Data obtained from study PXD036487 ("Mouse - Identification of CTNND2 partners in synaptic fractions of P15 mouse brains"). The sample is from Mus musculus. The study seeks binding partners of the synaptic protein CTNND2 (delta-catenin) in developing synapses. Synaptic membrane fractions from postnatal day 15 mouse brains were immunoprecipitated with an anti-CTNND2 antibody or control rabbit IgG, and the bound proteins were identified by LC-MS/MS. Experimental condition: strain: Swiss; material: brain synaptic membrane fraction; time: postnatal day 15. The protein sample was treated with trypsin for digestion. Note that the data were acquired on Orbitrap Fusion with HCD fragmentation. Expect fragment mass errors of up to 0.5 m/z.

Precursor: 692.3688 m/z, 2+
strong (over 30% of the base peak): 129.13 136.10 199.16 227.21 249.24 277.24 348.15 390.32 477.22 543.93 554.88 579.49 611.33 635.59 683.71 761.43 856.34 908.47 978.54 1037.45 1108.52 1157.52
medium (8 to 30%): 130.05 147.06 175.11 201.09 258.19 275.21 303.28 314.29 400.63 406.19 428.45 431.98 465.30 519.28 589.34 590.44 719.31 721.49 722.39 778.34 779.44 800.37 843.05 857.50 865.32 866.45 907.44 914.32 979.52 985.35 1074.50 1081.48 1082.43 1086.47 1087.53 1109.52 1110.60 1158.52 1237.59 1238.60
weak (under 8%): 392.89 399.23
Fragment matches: 147.06 (y1), 275.21 (y2), 406.19 (y3), 519.28 (y4), 719.31 (y6), 856.34 (y7), 985.35 (y8), 1086.47 (y9), 543.93 (y9^2), 1157.52 (y10), 579.49 (y10^2), 227.21 (b2), 399.23 (b4), 865.32 (b8), 978.54 (b9), 1237.59 (b11), 129.13 (y1-H2O), 258.19 (y2-NH3), 199.16 (a2), 683.71 (parent-H2O^2), 857.50 (y7+i), 866.45 (b8+i), 979.52 (b9+i), 1087.53 (y9+i), 1158.52 (y10+i)
Matches:
1. ILATEHEALMQK (prob. 0.99)
Monoisotopic mass: 1382.7228 Da; Bonds covered: 9 of 11; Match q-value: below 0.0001; Protein match: Ras-specific guanine nucleotide-releasing factor 1 (Rasgrf1, P27671); Protein positions: 132-143; Species: Mus musculus; Measured neutral mass: 1382.723 Da; Order not shown by the fragments: E7-A8